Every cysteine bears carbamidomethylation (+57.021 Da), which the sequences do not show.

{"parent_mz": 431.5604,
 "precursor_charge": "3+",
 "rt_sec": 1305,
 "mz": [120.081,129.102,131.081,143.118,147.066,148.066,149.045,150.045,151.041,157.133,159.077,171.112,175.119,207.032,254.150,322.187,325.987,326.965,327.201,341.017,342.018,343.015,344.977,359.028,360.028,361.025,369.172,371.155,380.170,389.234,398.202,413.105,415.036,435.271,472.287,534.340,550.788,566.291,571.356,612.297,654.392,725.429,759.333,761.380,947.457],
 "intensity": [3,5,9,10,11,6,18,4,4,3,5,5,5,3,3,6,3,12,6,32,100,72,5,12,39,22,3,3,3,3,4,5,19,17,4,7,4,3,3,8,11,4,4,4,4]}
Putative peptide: KPGDVDM[Oxidation]VIFR
Probability: 0.90
Chemical formula: C57H93N15O17S
Mass error: -0.1 ppm
Intensity explained: 11%
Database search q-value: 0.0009
Precursor neutral mass: 1291.659 Da
Residues the ladder does not order: K1-D4, V5-D6
Fragment annotation: y1 = 175.119, y2 = 322.187, y3 = 435.271, y4 = 534.340, b4 = 398.202, b6 = 612.297, b7 = 759.333, b7^2 = 380.170, imm. F = 120.081

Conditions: Sample conditions: material: biological traces on historical clothing; extract: SDS-PAGE single band, trypsin digest. The digest was prepared with trypsin. Data acquired on Orbitrap Astral.